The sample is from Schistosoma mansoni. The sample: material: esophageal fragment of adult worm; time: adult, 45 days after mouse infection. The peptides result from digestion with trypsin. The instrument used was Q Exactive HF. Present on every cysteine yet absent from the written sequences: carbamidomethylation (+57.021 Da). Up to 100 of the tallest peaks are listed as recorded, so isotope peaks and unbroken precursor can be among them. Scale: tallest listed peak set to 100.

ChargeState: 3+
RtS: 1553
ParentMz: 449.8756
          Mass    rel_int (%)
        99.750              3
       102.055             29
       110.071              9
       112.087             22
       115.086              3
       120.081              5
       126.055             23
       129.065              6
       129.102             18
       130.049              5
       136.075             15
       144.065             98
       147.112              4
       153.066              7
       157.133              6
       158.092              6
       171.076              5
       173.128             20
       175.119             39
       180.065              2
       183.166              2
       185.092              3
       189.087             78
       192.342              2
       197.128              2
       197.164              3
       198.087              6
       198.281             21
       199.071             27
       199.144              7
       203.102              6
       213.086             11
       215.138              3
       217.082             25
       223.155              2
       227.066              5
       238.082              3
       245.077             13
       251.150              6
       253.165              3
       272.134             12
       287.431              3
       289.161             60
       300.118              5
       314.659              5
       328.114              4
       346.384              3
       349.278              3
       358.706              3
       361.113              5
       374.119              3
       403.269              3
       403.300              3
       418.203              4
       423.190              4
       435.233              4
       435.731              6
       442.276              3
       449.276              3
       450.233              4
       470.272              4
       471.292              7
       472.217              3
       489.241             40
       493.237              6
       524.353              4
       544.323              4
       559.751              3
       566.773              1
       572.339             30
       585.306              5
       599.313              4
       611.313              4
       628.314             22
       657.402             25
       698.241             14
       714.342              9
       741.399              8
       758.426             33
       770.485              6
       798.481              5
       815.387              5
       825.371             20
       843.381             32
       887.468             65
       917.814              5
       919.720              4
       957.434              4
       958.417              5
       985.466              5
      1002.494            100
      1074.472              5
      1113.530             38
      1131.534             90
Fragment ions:
y1: 175.119
y2: 289.161
y3: 418.203
y4: 489.241
y6: 758.426
y7: 887.468
y8: 1002.494
y9: 1131.534
b2: 217.082
y1-NH3: 158.092
y2-NH3: 272.134
y4-NH3: 472.217
y5-NH3: 628.314
y5-NH3^2: 314.659
y6-NH3: 741.399
y7-H2O^2: 435.233
y8-NH3: 985.466
y8-NH3^2: 493.237
y9-H2O: 1113.530
b2-H2O: 199.071
b3-H2O: 328.114
a2: 189.087
int. ED-H2O: 227.066
int. ED: 245.077
int. EDE: 374.119
int. ELRA: 470.272
immonium E: 102.055
immonium R-NH3: 112.087
Interpretation: DTEDELRAENR, probability 0.99
Mods: none | Chemical formula: C52H86N18O24 | Monoisotopic mass: 1346.6062 Da | Precursor error: -0.9 ppm | Explained intensity: 57% | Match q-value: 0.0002 | From protein: Putative p30 dbc protein (G4VSY1) | Observed mass: 1346.605 Da